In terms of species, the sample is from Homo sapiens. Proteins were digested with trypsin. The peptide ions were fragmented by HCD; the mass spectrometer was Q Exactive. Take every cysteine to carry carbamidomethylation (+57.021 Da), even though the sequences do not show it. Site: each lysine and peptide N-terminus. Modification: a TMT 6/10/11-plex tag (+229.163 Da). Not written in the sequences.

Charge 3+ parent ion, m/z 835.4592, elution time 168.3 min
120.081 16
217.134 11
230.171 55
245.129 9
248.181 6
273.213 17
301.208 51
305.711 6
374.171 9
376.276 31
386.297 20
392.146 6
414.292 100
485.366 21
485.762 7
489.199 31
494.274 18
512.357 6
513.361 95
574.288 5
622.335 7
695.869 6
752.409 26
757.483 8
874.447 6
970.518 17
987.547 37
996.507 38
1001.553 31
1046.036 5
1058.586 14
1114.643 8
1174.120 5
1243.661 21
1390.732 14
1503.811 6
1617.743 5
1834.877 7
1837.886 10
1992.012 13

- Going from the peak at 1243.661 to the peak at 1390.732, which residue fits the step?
  It works out to 147.071, which fits phenylalanine (F) (residue mass 147.068).

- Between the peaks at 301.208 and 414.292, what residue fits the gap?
  Measured gap 113.084 versus residue mass 113.084: a match to leucine or isoleucine (L/I).

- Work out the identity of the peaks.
  y1+ +K (376.276), y7+ (987.547), y7++ (494.274), y8+ +A (1058.586), y10+ +GQ (1243.661), y10++ (622.335), y11+ +F (1390.732), y11++ (695.869), y12+ +L (1503.811), y12++ (752.409), y14++ +ED (874.447), y16+ +PF (1992.012), y16++ (996.507), y17++ +V (1046.036), b1+ +A (301.208), b2+ +L (414.292), b3+ +V (513.361), b5+ +PF (757.483), b7+ +ED (1001.553), b8+ +L (1114.643), y7-NH3+ (970.518), y7-NH3++ (485.762), a1+ (273.213), a2+ (386.297), a3+ (485.366), internal PF-CO (217.134), internal PF (245.129), internal PFE (374.171), internal FED (392.146), internal PFED (489.199), imm F (120.081), cleaved tag (230.171)

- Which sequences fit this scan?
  {"ALVPFEDLFGQAPGGERDK": 0.99}

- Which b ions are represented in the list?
  b1, b2, b3, b5, b7 and b8.

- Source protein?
  Evolutionarily conserved signaling intermediate in Toll pathway, mitochondrial (ECSIT, Q9BQ95), residues 68 to 86.